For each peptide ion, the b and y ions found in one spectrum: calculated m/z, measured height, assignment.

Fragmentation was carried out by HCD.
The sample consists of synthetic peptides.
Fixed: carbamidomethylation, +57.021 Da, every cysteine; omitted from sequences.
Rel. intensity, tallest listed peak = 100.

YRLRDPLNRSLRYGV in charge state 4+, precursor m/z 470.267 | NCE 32
118.086 | 6 = y1
295.182 | 6 = b4 2+
352.696 | 100 = b5 2+
395.560 | 3 = b9 3+
457.764 | 3 = b7 2+
482.770 | 6 = y8 2+
520.299 | 6 = y13 3+
539.312 | 6 = y9 2+
587.838 | 88 = y10 2+
607.356 | 6 = y5
694.388 | 3 = y6

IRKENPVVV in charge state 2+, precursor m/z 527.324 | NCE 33
217.155 | 16 = y2
321.190 | 5 = b5 2+
369.716 | 35 = b6 2+
419.251 | 100 = b7 2+
468.785 | 23 = b8 2+
527.330 | 19 = b4
641.373 | 37 = b5
837.494 | 26 = b7
936.562 | 5 = b8

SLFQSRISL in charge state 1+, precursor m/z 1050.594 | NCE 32
201.123 | 27 = b2
348.192 | 32 = b3
476.250 | 32 = b4
488.319 | 12 = y4
563.282 | 17 = b5
575.351 | 20 = y5
703.410 | 9 = y6
719.383 | 100 = b6
832.468 | 18 = b7
850.478 | 13 = y7
919.500 | 21 = b8

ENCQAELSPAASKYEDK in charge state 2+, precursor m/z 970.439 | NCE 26
147.113 | 7 = y1
244.093 | 2 = b2
262.140 | 23 = y2
391.182 | 10 = y3
404.123 | 11 = b3
532.182 | 13 = b4
554.246 | 17 = y4
603.219 | 22 = b5
682.341 | 9 = y5
732.262 | 25 = b6
769.373 | 24 = y6
839.872 | 3 = b15 2+
840.410 | 18 = y7
845.346 | 19 = b7
848.896 | 36 = y15 2+
897.386 | 14 = b16 2+
905.917 | 14 = y16 2+
932.378 | 21 = b8
1008.500 | 100 = y9
1095.532 | 81 = y10
1171.505 | 2 = b11
1208.616 | 44 = y11
1337.658 | 27 = y12
1408.695 | 19 = y13
1549.695 | 3 = b14
1678.738 | 3 = b15

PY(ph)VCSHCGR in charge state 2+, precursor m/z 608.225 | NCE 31
175.119 | 12 = y1
341.090 | 100 = b2
392.171 | 14 = y3
440.158 | 11 = b3
529.230 | 14 = y4
616.262 | 43 = y5
776.293 | 63 = y6
875.361 | 80 = y7
1118.391 | 18 = y8

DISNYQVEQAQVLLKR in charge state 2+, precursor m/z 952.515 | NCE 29
175.119 | 30 = y1
229.118 | 26 = b2
303.214 | 22 = y2
316.150 | 7 = b3
416.298 | 26 = y3
430.193 | 7 = b4
529.382 | 26 = y4
592.362 | 4 = y10 2+
593.257 | 33 = b5
628.450 | 15 = y5
656.391 | 11 = y11 2+
721.315 | 11 = b6
737.922 | 15 = y12 2+
756.509 | 19 = y6
794.944 | 11 = y13 2+
820.384 | 11 = b7
827.546 | 37 = y7
838.460 | 37 = y14 2+
895.002 | 7 = y15 2+
949.426 | 4 = b8
955.605 | 37 = y8
1084.647 | 100 = y9
1148.522 | 4 = b10
1183.716 | 78 = y10
1311.774 | 48 = y11
1474.838 | 15 = y12

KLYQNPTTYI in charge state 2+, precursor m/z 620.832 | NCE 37
132.102 | 66 = y1
242.186 | 12 = b2
295.165 | 100 = y2
324.179 | 5 = b5 2+
533.308 | 27 = b4
594.313 | 9 = y5
647.351 | 84 = b5
744.404 | 8 = b6
845.452 | 14 = b7
946.499 | 33 = b8

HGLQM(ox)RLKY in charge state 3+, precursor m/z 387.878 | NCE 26
182.081 | 76 = y1
195.088 | 22 = b2
292.136 | 1 = b5 2+
308.172 | 10 = b3
310.176 | 9 = y2
370.187 | 27 = b6 2+
423.260 | 3 = y3
426.729 | 29 = b7 2+
427.731 | 5 = y6 2+
436.230 | 13 = b4
484.273 | 7 = y7 2+
490.777 | 100 = b8 2+
512.784 | 51 = y8 2+
579.361 | 2 = y4
583.266 | 1 = b5
726.397 | 5 = y5
854.455 | 2 = y6

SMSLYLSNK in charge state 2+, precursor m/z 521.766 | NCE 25
147.113 | 1 = y1
219.080 | 25 = b2
261.156 | 2 = y2
306.112 | 10 = b3
348.188 | 10 = y3
412.729 | 2 = y7 2+
419.196 | 2 = b4
461.272 | 11 = y4
478.250 | 2 = y8 2+
582.259 | 1 = b5
624.335 | 29 = y5
737.419 | 14 = y6
824.451 | 100 = y7

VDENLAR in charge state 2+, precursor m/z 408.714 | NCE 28
175.119 | 16 = y1
215.103 | 25 = b2
246.156 | 11 = y2
359.240 | 11 = y3
473.283 | 22 = y4
602.326 | 70 = y5
717.353 | 100 = y6

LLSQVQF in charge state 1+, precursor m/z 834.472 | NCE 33
227.175 | 100 = b2
294.145 | 41 = y2
314.207 | 18 = b3
393.213 | 22 = y3
442.266 | 46 = b4
521.272 | 8 = y4
541.334 | 40 = b5
669.393 | 5 = b6

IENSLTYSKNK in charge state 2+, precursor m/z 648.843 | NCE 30
147.113 | 5 = y1
243.134 | 70 = b2
261.156 | 10 = y2
444.209 | 2 = b4
470.759 | 2 = y8 2+
518.769 | 14 = b9 2+
527.780 | 4 = y9 2+
592.301 | 5 = y10 2+
740.394 | 2 = y6
940.510 | 3 = y8
1036.531 | 7 = b9
1054.553 | 100 = y9
1183.595 | 20 = y10